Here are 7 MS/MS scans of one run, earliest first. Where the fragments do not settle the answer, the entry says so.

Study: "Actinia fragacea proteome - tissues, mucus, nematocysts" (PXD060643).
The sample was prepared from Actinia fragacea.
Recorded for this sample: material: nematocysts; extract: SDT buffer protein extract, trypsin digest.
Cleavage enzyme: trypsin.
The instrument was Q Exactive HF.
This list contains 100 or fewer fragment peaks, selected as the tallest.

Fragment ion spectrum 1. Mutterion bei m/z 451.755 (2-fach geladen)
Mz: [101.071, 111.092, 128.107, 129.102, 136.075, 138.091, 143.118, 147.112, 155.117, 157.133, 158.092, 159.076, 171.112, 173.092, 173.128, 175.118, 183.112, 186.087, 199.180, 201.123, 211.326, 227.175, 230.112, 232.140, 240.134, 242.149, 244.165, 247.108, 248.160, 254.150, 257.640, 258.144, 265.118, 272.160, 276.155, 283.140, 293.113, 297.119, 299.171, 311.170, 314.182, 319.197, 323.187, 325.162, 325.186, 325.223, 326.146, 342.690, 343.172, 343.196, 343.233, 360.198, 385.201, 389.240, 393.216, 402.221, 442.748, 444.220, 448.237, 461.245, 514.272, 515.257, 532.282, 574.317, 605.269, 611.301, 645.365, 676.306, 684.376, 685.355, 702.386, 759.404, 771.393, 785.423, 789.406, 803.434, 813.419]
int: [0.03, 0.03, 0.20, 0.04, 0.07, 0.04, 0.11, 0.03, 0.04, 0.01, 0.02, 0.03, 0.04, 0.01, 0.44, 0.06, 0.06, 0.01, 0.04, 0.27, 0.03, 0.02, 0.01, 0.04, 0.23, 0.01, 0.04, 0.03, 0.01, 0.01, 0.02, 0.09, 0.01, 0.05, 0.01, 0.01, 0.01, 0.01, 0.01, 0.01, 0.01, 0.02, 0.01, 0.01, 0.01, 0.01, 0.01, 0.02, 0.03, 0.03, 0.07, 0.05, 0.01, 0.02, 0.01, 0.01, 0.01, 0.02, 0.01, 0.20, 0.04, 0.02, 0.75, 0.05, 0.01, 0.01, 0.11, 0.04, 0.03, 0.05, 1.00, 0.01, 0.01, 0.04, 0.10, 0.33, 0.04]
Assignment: VTGIATQGR (confidence 99%)
Chemical formula: C37H67N13O13
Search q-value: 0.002
Measured neutral mass: 901.495 Da
Ion assignments: 101.071 imm(Q) | 143.118 int GI-28 | 158.092 y1-17 | 159.076 int TG | 171.112 int GI | 173.092 int AT | 173.128 a2 | 175.118 y1 | 183.112 b2-18 | 186.087 int QG | 201.123 b2 | 230.112 int TQ | 232.140 y2 | 240.134 b3-18 | 242.149 int GIA | 254.150 int TGI-18 | 257.640 y5-18^2 | 258.144 b3 | 272.160 int TGI | 314.182 y6-18^2 | 323.187 y6^2 | 342.690 y7-18^2 | 343.172 y3-17 | 343.196 int TGIA | 360.198 y3 | 393.216 y8-18^2 | 402.221 y8^2 | 442.748 p-18^2 | 444.220 y4-17 | 461.245 y4 | 514.272 y5-18 | 515.257 y5-17 | 532.282 y5 | 645.365 y6 | 684.376 y7-18 | 685.355 y7-17 | 702.386 y7 | 785.423 y8-18 | 803.434 y8

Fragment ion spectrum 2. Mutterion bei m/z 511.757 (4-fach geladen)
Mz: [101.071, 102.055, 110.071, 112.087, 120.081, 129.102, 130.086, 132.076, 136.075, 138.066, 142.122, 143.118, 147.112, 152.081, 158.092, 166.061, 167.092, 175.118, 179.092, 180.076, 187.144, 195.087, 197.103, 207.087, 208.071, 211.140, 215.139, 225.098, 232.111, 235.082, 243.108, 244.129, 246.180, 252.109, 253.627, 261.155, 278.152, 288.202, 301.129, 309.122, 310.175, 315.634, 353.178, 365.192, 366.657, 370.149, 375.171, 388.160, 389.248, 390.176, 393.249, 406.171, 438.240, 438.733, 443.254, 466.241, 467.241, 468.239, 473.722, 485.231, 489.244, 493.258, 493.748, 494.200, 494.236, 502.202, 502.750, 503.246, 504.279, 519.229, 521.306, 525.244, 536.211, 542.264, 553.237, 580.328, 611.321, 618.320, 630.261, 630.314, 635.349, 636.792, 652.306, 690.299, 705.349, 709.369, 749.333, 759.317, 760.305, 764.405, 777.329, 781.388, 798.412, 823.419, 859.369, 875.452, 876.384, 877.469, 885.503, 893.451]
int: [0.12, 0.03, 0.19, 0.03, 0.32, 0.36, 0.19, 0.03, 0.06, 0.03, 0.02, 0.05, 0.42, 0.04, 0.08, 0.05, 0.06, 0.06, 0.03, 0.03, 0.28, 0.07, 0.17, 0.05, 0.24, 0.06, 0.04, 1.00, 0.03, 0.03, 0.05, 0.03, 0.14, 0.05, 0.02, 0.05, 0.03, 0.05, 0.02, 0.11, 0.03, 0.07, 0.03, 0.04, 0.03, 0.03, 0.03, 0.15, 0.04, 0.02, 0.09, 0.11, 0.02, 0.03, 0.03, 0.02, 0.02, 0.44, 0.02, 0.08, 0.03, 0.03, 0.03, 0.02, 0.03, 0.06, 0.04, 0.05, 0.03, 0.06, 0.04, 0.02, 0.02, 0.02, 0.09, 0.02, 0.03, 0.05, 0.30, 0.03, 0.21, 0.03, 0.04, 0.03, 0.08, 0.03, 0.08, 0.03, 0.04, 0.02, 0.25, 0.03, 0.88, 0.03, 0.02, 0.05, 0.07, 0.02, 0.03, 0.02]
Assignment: no peptide assigned
Measured neutral mass: 2042.999 Da
Several fragments fit a peptide of similar m/z: TINHLENTNQGLSNDKNK [z=4] - 147.112 y1 | 215.139 b2 | 261.155 y2 | 389.248 y3 | 466.241 b4 | 504.279 y4 | 618.320 y5 | 705.349 y6

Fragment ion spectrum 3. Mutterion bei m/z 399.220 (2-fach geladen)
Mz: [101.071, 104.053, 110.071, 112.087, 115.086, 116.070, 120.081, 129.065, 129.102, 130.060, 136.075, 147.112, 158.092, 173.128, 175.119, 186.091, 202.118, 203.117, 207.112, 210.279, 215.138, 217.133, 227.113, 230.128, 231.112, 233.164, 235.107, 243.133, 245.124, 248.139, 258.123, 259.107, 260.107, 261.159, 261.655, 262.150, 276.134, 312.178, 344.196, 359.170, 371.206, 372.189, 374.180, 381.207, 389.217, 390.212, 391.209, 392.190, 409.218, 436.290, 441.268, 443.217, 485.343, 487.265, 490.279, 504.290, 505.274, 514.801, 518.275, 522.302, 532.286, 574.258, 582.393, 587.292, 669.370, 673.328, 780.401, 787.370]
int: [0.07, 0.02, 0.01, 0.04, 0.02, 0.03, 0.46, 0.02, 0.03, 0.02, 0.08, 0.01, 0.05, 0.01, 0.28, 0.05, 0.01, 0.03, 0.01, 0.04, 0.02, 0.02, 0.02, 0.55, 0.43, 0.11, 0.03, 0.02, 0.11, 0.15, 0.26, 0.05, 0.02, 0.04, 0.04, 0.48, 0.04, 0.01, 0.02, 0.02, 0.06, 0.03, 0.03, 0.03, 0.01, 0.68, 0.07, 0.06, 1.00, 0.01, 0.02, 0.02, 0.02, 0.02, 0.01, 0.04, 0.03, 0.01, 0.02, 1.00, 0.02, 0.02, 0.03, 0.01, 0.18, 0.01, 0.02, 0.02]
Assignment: no reliable match
Measured neutral mass: 796.425 Da

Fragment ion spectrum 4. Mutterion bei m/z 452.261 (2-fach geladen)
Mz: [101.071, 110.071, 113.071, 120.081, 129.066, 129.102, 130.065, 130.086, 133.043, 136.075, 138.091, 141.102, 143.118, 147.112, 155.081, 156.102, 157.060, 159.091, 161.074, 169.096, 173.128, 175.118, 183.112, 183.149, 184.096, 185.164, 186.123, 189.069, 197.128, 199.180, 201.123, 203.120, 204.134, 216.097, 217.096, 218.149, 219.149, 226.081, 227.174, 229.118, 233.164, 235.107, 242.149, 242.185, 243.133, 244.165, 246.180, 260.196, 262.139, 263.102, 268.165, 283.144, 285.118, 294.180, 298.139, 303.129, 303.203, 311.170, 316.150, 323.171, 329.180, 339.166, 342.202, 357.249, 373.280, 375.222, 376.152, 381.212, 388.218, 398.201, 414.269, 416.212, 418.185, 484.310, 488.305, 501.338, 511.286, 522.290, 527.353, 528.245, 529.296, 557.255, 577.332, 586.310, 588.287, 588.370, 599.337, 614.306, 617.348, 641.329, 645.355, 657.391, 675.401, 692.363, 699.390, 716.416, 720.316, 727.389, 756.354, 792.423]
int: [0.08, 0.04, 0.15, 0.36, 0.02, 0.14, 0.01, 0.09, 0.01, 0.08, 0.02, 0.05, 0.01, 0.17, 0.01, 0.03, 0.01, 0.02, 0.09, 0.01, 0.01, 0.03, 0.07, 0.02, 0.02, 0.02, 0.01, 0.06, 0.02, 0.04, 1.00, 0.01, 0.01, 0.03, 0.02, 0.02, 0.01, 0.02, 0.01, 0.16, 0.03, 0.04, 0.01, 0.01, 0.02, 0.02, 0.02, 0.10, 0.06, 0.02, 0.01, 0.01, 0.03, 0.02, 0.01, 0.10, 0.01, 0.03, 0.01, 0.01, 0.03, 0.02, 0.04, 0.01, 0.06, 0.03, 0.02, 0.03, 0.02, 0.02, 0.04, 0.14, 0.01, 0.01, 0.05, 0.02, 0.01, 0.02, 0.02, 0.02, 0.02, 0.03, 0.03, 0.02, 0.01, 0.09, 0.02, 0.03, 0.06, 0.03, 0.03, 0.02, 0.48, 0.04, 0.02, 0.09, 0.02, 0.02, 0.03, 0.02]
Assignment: DLSSQLLK (confidence 90%)
Chemical formula: C39H70N10O14
Measured neutral mass: 902.507 Da
Ion assignments: 101.071 imm(Q) | 129.102 y1-18 | 130.086 y1-17 | 147.112 y1 | 199.180 int LL-28 | 201.123 a2 | 216.097 int SQ | 227.174 int LL | 229.118 b2 | 242.149 int QL | 242.185 y2-18 | 260.196 y2 | 285.118 int SSQ-18 | 298.139 b3-18 | 303.129 int SSQ | 311.170 int SQL-18 | 316.150 b3 | 329.180 int SQL | 373.280 y3 | 416.212 int LSSQ | 484.310 y4-17 | 501.338 y4 | 588.370 y5 | 657.391 y6-18 | 675.401 y6

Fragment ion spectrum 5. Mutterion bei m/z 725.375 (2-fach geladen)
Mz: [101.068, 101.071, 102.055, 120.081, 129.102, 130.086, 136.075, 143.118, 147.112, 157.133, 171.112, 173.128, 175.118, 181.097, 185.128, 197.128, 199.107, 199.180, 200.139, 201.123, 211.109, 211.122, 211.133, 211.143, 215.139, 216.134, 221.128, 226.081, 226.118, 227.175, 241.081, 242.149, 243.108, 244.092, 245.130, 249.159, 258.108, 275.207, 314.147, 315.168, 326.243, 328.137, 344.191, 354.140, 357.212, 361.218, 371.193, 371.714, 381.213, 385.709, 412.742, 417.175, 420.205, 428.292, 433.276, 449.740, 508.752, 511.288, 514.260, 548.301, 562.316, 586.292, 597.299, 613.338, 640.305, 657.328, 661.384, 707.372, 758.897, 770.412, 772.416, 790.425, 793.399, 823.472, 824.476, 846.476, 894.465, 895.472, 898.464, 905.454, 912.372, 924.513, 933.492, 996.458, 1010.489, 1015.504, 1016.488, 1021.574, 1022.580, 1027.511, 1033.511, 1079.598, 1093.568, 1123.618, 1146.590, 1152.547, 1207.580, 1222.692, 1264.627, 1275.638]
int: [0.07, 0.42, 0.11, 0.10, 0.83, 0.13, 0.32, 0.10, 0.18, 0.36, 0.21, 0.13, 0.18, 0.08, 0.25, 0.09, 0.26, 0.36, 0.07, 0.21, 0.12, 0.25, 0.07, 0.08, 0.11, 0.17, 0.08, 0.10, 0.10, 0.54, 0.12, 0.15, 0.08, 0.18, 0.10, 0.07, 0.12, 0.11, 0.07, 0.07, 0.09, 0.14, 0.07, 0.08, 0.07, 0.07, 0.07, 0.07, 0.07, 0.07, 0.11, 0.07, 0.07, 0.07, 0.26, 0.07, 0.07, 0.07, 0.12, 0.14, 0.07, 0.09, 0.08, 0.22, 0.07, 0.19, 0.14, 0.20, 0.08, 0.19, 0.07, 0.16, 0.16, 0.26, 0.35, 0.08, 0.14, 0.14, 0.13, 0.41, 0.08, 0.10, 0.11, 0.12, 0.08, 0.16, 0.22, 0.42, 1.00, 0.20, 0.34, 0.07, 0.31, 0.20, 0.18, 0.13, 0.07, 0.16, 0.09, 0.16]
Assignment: no reliable match
Measured neutral mass: 1448.735 Da

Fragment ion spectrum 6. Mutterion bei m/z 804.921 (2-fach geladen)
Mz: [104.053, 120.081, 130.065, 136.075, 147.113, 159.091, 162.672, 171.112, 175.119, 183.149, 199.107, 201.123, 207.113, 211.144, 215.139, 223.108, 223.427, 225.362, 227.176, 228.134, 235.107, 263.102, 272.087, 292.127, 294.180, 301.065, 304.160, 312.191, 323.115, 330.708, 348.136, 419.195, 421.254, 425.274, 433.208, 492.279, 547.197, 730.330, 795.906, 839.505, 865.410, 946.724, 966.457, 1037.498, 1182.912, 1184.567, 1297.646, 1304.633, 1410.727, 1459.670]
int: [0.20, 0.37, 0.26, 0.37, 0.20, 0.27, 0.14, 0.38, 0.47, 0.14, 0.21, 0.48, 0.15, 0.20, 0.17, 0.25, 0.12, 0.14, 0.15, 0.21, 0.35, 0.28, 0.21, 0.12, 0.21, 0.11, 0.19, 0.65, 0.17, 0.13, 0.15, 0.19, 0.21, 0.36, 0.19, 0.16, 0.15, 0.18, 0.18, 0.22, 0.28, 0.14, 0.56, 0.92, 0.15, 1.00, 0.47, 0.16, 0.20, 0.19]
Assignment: no peptide assigned
Measured neutral mass: 1607.827 Da

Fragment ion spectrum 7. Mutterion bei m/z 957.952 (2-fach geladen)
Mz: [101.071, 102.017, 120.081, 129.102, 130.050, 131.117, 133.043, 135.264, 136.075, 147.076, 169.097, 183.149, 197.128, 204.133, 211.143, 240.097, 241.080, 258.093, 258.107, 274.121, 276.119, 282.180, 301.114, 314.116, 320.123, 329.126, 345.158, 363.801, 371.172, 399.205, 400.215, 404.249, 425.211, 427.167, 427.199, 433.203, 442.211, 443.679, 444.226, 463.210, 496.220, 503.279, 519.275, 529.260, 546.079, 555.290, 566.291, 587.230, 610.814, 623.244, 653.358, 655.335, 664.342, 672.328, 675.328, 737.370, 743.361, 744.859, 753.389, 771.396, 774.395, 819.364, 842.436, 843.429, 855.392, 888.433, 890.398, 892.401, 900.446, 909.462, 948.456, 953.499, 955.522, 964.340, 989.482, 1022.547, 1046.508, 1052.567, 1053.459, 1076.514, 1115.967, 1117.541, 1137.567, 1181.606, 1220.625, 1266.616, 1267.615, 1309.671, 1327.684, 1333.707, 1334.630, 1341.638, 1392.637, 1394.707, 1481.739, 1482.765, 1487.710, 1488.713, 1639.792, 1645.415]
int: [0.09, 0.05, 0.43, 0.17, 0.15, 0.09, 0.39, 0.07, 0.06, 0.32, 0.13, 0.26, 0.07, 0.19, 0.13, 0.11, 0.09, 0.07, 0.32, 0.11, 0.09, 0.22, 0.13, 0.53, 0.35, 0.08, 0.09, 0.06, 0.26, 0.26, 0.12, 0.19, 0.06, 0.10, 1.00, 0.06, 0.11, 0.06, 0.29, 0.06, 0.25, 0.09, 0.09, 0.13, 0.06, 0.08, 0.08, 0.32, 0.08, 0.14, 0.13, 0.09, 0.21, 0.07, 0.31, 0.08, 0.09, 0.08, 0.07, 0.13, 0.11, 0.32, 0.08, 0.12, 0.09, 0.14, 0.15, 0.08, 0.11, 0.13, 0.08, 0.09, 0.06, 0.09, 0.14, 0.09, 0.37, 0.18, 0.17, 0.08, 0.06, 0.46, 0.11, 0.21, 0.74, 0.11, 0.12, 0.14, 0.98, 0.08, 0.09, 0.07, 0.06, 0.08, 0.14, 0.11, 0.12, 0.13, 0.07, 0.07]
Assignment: unknown
Measured neutral mass: 1913.889 Da
Several fragments fit a peptide of similar m/z: DGFISKEDLAATFDSLGK [z=2] - 204.133 y2 | 320.123 b3 | 404.249 y4 | 519.275 y5 | 892.401 b8 | 909.462 y9 | 1022.547 y10 | 1266.616 y12 | 1394.707 y13 | 1481.739 y14